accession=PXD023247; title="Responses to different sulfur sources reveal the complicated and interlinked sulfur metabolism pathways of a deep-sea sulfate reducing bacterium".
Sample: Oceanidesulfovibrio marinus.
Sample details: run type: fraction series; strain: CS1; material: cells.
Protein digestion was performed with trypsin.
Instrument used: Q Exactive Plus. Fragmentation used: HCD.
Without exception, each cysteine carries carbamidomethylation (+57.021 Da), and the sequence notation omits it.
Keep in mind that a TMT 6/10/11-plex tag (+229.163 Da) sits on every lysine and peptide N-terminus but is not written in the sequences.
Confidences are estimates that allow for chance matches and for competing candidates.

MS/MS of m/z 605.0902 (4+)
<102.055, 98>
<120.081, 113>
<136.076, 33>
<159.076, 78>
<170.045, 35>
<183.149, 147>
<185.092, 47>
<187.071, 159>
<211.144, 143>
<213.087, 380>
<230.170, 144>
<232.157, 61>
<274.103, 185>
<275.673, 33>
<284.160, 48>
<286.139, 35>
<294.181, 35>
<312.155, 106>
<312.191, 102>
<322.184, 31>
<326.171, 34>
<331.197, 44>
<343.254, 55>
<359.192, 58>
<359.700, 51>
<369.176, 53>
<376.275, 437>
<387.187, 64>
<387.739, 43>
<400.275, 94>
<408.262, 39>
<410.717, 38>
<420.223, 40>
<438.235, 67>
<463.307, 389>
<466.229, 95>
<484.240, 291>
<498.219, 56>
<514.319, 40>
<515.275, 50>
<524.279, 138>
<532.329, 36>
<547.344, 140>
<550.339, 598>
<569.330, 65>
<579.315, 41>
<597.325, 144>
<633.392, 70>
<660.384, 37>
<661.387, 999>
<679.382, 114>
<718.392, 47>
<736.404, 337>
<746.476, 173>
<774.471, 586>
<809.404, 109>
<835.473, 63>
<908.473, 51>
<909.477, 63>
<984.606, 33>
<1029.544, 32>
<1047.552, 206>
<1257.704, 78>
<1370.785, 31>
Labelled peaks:
y1 +K: 376.275
y2 +S: 463.307
y2++: 232.157
y3 +S: 550.339
y3++: 275.673
y4 +E: 679.382
y5 +G: 736.404
y6 +V: 835.473
y8 +PD: 1047.552
y8++: 524.279
b1 +I: 343.254
b2 +G: 400.275
b3 +F: 547.344
b4 +N: 661.387
b5 +I: 774.471
b7 +PL: 984.606
b10 +TGD: 1257.704
b11 +I: 1370.785
y3-H2O: 532.329
y5-H2O: 718.392
y5-H2O++: 359.700
y8-H2O: 1029.544
y8-H2O++: 515.275
a4: 633.392
a5: 746.476
internal TG: 159.076
internal IP-CO: 183.149
internal PD-CO: 185.092
internal GE: 187.071
internal IP: 211.144
internal PD: 213.087
internal TGD: 274.103
internal GDI: 286.139
internal PLT-H2O: 294.181
internal PDV: 312.155
internal PLT: 312.191
internal DIP: 326.171
internal PDVG: 369.176
internal LTGD: 387.187
internal PLTGD: 484.240
internal PDVGE: 498.219
internal PLTGDI: 597.325
E immonium: 102.055
F immonium: 120.081
intact tag: 230.170
Rank 1: IGFNIPLTGDIPDVGESSK [99%]
PTMs: only the fixed ones; Molecular formula: C103[13C]8H179N23[15N]2O34; Monoisotopic mass: 2416.3255 Da; Mass error: +2.5 ppm; Backbone bonds with an ion: 14 of 18; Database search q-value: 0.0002; Protein: ABC transporter substrate-binding protein (DQK91_13695, A0A6P1ZF97); Residues: 26-44; Order not fixed by the main ion series: P6-L7, T8-D10, P12-D13